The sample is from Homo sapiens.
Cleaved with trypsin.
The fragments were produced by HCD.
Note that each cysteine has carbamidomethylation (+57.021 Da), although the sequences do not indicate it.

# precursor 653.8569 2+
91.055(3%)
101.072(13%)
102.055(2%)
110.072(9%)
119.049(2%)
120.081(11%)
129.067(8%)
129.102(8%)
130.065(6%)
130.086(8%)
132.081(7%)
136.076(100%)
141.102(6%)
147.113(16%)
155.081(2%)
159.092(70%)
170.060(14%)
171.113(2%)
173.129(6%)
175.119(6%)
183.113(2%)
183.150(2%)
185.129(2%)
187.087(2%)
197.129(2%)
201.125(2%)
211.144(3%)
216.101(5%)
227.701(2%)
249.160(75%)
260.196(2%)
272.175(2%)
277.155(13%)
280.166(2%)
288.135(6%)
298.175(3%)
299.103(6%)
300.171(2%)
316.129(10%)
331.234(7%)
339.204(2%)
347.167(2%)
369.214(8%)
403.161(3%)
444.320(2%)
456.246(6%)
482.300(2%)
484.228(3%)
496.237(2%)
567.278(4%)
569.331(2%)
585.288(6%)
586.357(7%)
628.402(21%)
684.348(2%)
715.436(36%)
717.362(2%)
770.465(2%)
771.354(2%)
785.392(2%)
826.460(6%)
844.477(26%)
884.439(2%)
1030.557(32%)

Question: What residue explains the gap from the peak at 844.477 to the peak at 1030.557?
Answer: They sit 186.080 apart, and that matches tryptophan (W) (residue mass 186.079).

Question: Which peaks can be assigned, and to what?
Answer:
m/z 147.113: y(1)
m/z 260.196: y(2)
m/z 331.234: y(3)
m/z 444.320: y(4)
m/z 628.402: y(6)
m/z 715.436: y(7)
m/z 844.477: y(8)
m/z 1030.557: y(9)
m/z 277.155: b(2)
m/z 129.102: y(1)-H2O
m/z 130.086: y(1)-NH3
m/z 826.460: y(8)-H2O
m/z 249.160: a(2)
m/z 173.129: int SL-CO
m/z 183.113: int SL-H2O
m/z 185.129: int LA
m/z 201.125: int SL
m/z 272.175: int LW-CO
m/z 280.166: int PSL-H2O
m/z 288.135: int WE-CO
m/z 298.175: int PSL
m/z 300.171: int LW
m/z 316.129: int WE
m/z 369.214: int PSLA
m/z 403.161: int WES
m/z 482.300: int PSLAI
m/z 102.055: imm(E)
m/z 136.076: imm(Y)
m/z 159.092: imm(W)

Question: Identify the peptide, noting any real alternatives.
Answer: YLWESPSLAIK (confidence 99%)

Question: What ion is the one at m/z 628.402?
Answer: mz=628.402; ion=y(6); description=the last 6 residues (PSLAIK), charge 1+

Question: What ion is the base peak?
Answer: Peak m/z 136.076 -> imm(Y): the immonium ion of tyrosine.

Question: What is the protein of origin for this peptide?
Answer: Elongator complex protein 1 (ELP1, O95163), residues 581 to 591.